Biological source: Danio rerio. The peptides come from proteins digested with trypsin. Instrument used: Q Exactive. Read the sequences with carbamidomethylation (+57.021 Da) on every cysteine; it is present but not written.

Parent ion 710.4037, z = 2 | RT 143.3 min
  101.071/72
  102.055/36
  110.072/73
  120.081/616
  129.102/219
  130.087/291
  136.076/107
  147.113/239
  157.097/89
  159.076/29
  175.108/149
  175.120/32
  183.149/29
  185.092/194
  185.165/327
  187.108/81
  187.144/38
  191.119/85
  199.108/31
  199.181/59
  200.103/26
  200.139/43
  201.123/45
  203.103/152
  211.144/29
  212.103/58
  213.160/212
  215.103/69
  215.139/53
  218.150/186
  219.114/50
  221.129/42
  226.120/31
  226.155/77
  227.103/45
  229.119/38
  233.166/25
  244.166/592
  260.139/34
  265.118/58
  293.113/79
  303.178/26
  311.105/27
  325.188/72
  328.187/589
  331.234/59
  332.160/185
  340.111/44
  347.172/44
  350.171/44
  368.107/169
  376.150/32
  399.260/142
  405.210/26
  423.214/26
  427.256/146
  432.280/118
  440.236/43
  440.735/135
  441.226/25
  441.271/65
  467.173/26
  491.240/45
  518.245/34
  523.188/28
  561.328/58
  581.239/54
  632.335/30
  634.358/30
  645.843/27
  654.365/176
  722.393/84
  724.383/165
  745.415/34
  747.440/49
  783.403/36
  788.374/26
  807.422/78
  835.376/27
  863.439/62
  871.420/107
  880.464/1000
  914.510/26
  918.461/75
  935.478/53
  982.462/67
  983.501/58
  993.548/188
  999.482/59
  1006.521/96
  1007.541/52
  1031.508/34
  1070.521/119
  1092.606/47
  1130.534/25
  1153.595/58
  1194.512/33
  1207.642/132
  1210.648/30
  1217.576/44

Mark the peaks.
ion	m/z
y1 +R	175.120
y2 +Q	303.178
y3 +H	440.236
y5 +TL	654.365
y6 +E	783.403
y7 +P	880.464
y7²⁺	440.735
y8 +L	993.548
y10 +DV	1207.642
b2 +VL	213.160
b3 +D	328.187
b4 +V	427.256
y3-NH3	423.214
y7-NH3	863.439
a2	185.165
a4	399.260
LDVL internal	441.271
immonium Q	101.071
immonium E	102.055
immonium H	110.072

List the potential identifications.
VLDVLPETLHQR, probability 99%
Looks chimeric with: TTFAQM(ox)YETIAK, charge 2, m/z 710.34; its peaks: y1 147.113, b2 203.103, y2 218.150, y3 331.234, b3 350.171, y4 432.280, y5 561.328, y6 724.383, y7 871.420, y8 999.482, y9 1070.521